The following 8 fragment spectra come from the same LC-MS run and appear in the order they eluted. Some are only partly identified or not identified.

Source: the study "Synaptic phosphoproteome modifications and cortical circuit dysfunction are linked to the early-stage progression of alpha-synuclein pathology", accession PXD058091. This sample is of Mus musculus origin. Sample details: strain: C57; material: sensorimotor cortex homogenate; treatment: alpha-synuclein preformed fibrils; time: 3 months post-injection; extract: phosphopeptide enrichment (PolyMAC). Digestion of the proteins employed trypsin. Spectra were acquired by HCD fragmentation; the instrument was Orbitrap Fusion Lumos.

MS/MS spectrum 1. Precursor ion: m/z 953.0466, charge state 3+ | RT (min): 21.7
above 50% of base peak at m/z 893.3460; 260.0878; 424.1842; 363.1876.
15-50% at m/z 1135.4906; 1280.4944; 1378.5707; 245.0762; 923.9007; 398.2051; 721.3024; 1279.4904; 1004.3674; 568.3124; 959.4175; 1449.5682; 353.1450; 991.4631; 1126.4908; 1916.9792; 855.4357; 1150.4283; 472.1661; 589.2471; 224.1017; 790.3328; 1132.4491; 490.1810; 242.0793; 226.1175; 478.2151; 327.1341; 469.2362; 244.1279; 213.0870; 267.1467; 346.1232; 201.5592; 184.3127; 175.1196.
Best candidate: SGDETPGS[Phospho]EAPGDKAVEEQGDDQDSEK [fairly high]
PTMs: phosphorylation on S8
Calculated monoisotopic mass: 2856.1094 Da
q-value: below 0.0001
Organism: Mus musculus
Matched peaks:
893.3460 y8
260.0878 b3
363.1876 y3
1135.4906 y22-H3PO4^2
1280.4944 y11 iso1
1378.5707 y12
245.0762 DE internal
923.9007 y17^2
398.2051 PGDK internal
721.3024 y6
1279.4904 y11
568.3124 PGDKAV internal
959.4175 y18^2
472.1661 b5-H2O
589.2471 y5-NH3
1132.4491 y10-H2O
490.1810 b5
242.0793 b3-H2O
226.1175 APG internal
478.2151 y4
244.1279 DK internal
346.1232 DET internal

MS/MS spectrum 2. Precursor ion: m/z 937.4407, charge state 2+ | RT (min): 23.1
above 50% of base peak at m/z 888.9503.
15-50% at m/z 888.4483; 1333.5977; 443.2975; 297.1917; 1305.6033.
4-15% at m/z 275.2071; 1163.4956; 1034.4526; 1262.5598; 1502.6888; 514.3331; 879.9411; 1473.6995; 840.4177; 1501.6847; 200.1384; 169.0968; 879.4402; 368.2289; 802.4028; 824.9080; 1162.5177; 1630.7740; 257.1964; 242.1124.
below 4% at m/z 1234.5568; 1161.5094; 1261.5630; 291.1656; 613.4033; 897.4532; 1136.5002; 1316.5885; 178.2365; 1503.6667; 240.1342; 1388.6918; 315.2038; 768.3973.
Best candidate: TAS[Phospho]FSESRADEVAPAKK [low]; or TASFSES[Phospho]RADEVAPAKK [very low]; or TASFS[Phospho]ESRADEVAPAKK [very low]
Organism: Mus musculus
Matched peaks, assuming the first:
888.4483 precursor-H3PO4^2
1333.5977 b13-H3PO4
443.2975 y4
297.1917 PAK internal
275.2071 y2
1163.4956 b11-H3PO4
1034.4526 b10-H3PO4
1262.5598 b12-H3PO4
1502.6888 b15-H3PO4 iso1
514.3331 y5
1501.6847 b15-H3PO4
200.1384 AK internal
169.0968 AP internal
368.2289 APAK internal
802.4028 y15-H3PO4^2
257.1964 y2-H2O
242.1124 b3-H3PO4
613.4033 y6
240.1342 APA internal

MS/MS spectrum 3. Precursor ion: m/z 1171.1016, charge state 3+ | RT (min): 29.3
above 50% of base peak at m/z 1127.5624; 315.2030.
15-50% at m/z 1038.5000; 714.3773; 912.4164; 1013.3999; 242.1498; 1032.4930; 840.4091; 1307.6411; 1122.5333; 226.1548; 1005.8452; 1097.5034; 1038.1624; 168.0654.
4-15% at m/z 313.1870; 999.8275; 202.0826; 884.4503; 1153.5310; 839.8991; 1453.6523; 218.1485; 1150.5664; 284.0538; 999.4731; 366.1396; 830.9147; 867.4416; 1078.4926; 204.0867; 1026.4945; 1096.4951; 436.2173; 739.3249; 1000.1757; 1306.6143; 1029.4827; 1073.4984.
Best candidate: S[Phospho]ESDYSDGDNDSINSTSNSNDTINC[Carbamidomethyl]SSESSSR [very low]; or SESDY[Phospho]SDGDNDSINSTSNSNDTINC[Carbamidomethyl]SSESSSR [very low]; or SES[Phospho]DYSDGDNDSINSTSNSNDTINC[Carbamidomethyl]SSESSSR [very low]; or SESDYS[Phospho]DGDNDSINSTSNSNDTINC[Carbamidomethyl]SSESSSR [very low]
Matched peaks, assuming the first:
1013.3999 y9
436.2173 y4
739.3249 y7

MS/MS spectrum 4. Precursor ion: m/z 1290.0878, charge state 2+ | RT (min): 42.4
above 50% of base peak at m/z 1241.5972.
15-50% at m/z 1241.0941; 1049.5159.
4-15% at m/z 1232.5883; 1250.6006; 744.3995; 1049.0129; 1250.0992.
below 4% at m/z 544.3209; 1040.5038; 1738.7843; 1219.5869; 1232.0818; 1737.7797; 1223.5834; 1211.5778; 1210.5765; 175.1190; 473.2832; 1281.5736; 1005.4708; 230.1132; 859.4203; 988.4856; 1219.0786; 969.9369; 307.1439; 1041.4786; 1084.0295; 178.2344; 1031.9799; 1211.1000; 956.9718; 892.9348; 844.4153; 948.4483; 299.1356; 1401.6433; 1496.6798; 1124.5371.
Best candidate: [Acetyl]-TTAS[Phospho]PSQVRQNYHQDAEAAINR [medium]; or [Acetyl]-T[Phospho]TASPSQVRQNYHQDAEAAINR [very low]; or [Acetyl]-TT[Phospho]ASPSQVRQNYHQDAEAAINR [very low]
Organism: Mus musculus
Matched peaks, assuming the first:
1241.5972 precursor-H3PO4^2 iso1
1241.0941 precursor-H3PO4^2
1049.5159 y18^2 iso1
744.3995 y7
1049.0129 y18^2
544.3209 y5
1040.5038 y18-NH3^2
1738.7843 b15-H3PO4 iso1
1737.7797 b15-H3PO4
175.1190 y1
473.2832 y4
1281.5736 precursor-NH3^2
859.4203 y8
956.9718 y16^2
892.9348 y15^2
948.4483 y16-NH3^2
1401.6433 y12
1124.5371 y10

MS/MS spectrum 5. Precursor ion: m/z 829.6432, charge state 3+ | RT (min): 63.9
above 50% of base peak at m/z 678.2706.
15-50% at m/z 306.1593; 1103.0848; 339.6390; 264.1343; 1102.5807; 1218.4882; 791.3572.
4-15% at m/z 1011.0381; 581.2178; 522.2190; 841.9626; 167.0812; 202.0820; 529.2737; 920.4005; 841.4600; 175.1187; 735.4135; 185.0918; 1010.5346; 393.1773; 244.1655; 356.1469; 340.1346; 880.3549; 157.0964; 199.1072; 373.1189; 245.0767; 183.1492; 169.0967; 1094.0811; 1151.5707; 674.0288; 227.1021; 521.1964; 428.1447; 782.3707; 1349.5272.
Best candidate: SNSSYLGSDEMGS[Phospho]GDELPC[Carbamidomethyl]DMR [fairly high]
PTMs: phosphorylation on S13 and carbamidomethylation on C19
Calculated monoisotopic mass: 2485.9073 Da
Organism: Mus musculus
Matched peaks:
678.2706 y5
306.1593 y2
339.6390 y5^2
1218.4882 y11-H3PO4
791.3572 y6
581.2178 y4
202.0820 b2
920.4005 y7
175.1187 y1
373.1189 PC[Carbamidomethyl]D internal
245.0767 DE internal
521.1964 b5-H2O
1349.5272 y12-H3PO4

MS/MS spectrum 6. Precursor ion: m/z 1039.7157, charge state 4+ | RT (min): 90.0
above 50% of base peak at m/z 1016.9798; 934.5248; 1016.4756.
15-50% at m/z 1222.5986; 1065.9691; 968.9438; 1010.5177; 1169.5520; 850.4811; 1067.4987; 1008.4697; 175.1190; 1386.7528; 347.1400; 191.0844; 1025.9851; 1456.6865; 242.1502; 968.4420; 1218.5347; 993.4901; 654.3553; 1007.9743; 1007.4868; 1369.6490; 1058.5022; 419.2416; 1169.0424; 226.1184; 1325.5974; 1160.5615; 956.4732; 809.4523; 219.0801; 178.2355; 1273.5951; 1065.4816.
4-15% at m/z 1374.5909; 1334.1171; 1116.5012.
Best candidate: SMQFDDSIGVLQANSQGFTPPGMDRSS[Phospho]PDNSPVHGMLR [medium]; or SMQFDDSIGVLQANSQGFTPPGMDRS[Phospho]SPDNSPVHGMLR [very low]
Organism: Mus musculus
Matched peaks, assuming the first:
1016.9798 y19-H3PO4^2 iso1
1016.4756 y19-H3PO4^2
1222.5986 y11
1010.5177 y9
1169.5520 y22-H3PO4^2 iso1
175.1190 y1
347.1400 b3
191.0844 a2
993.4901 y9-NH3
419.2416 y3
1169.0424 y22-H3PO4^2
1325.5974 y24^2
809.4523 y7
219.0801 b2
1065.4816 y19^2

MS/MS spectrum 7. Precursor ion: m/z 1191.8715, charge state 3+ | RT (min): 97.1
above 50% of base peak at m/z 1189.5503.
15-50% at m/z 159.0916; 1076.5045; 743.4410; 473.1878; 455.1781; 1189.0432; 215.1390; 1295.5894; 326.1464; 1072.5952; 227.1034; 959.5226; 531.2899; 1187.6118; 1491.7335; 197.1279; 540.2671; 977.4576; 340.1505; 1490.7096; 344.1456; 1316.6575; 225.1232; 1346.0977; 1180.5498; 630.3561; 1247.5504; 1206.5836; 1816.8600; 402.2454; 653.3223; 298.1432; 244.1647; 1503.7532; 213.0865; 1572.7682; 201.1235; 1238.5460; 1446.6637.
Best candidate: ELDDISLTPDPEPTHEDS[Phospho]WEDLTDLVEQVR [low]; or ELDDISLTPDPEPT[Phospho]HEDSWEDLTDLVEQVR [very low]; or ELDDISLT[Phospho]PDPEPTHEDSWEDLTDLVEQVR [very low]
Organism: Mus musculus
Matched peaks, assuming the first:
159.0916 immonium W
743.4410 y6
473.1878 b4
455.1781 b4-H2O
1189.0432 y20-H3PO4^2
215.1390 a2
1072.5952 y9
227.1034 PE internal
959.5226 y8
531.2899 y4
1187.6118 y10
340.1505 b3-H2O
344.1456 LDD internal
1316.6575 y11
225.1232 b2-H2O
630.3561 y5
402.2454 y3
213.0865 PD internal
201.1235 IS internal

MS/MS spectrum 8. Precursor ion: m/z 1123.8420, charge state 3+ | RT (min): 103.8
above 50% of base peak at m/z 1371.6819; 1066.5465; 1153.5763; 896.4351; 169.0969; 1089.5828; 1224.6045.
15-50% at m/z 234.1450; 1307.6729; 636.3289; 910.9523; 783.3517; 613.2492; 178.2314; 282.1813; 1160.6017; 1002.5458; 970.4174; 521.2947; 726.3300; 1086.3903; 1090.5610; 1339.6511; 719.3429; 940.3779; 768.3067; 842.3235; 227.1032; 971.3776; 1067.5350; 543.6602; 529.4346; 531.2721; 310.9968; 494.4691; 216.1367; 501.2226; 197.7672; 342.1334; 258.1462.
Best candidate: TTTS[Phospho]EELEDMLESGNPAIFASGIIM[Oxidation]DSSISK [low]; or T[Phospho]TTSEELEDMLESGNPAIFASGIIM[Oxidation]DSSISK [very low]; or TTT[Phospho]SEELEDMLESGNPAIFASGIIM[Oxidation]DSSISK [very low]; or TT[Phospho]TSEELEDMLESGNPAIFASGIIM[Oxidation]DSSISK [very low]
Organism: Mus musculus
Matched peaks, assuming the first:
1371.6819 y13
1066.5465 y10
1153.5763 y11
896.4351 y8
169.0969 PA internal
1089.5828 y11-CH4SO
1224.6045 y12
234.1450 y2
636.3289 y6
783.3517 y7
282.1813 PAI internal
1002.5458 y10-CH4SO
521.2947 y5
1086.3903 b9
842.3235 b7
971.3776 b8
216.1367 y2-H2O
501.2226 EELE internal
258.1462 SGI internal